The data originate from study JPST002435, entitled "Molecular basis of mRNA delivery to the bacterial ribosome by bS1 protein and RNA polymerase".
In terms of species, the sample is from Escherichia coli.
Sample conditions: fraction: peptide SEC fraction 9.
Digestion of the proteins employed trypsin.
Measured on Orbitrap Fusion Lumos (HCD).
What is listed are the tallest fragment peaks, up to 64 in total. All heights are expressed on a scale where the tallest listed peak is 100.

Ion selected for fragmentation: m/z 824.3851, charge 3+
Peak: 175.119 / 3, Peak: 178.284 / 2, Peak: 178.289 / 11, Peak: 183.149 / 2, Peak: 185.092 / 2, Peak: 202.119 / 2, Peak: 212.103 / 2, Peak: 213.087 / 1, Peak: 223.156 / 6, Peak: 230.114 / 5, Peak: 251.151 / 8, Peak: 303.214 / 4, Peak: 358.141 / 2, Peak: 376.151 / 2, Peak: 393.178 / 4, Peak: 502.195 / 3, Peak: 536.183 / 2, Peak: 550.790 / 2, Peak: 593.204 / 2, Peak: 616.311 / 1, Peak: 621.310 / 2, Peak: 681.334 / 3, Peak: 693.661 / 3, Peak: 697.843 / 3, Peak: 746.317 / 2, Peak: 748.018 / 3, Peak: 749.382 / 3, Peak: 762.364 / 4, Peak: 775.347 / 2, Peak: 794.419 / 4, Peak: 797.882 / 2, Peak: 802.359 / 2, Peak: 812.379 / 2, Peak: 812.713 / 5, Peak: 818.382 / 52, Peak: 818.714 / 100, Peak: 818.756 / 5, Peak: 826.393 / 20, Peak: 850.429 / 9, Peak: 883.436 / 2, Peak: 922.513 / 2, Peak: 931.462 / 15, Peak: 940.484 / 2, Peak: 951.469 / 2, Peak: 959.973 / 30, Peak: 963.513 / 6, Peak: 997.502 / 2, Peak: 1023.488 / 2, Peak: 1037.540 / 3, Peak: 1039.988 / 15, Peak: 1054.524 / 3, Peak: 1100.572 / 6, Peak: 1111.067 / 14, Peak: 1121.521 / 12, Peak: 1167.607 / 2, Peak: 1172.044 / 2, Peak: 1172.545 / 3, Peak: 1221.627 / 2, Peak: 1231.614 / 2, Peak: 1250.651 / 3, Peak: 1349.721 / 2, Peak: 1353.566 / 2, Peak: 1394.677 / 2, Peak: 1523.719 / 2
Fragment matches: 175.119 = y(1); 202.119 = a(2); 212.103 = b(2)-H2O; 213.087 = b(2)-NH3; 230.114 = b(2); 303.214 = y(2); 376.151 = b(3)-NH3; 393.178 = b(3); 536.183 = b(4)-NH3; 550.790 = y(9)^2+; 593.204 = b(5)-NH3; 616.311 = y(10)^2+; 693.661 = y(18)^3+; 697.843 = y(11)^2+; 748.018 = y(19)^3+; 749.382 = y(6); 762.364 = y(12)^2+; 797.882 = y(13)^2+; 802.359 = b(7)-H2O; 818.382 = precursor-H2O^3+; 818.714 = precursor-NH3^3+; 826.393 = y(14)^2+; 850.429 = y(7); 931.462 = y(16)^2+; 959.973 = y(17)^2+; 963.513 = y(8); 1039.988 = y(18)^2+; 1100.572 = y(9); 1121.521 = y(19)^2+; 1172.044 = y(20)^2+; 1172.545 = y(20)^2+ M+1; 1231.614 = y(10); 1353.566 = b(12)-H2O; 1394.677 = y(11); 1523.719 = y(12)
Candidate sequences:
* QTYC(cam)GPIGAEYMHITSTEEKR (99%)
Elemental formula: C105H163N29O36S2
Theoretical neutral mass: 2470.1257 Da
Bonds covered: 16 of 20
From protein: 2-oxoglutarate dehydrogenase E1 component (sucA, P0AFG5)
Position in protein: 162-182
Protein's organism: Escherichia coli
Another precursor seems to contribute: HIINNTQDSVVNVDKLTYAGNR [z=3] - 251.151 = b(2); 681.334 = y(6); 794.419 = y(7); 922.513 = y(8); 1023.488 = b(9); 1037.540 = y(9); 1221.627 = b(11); 1250.651 = y(11); 1349.721 = y(12)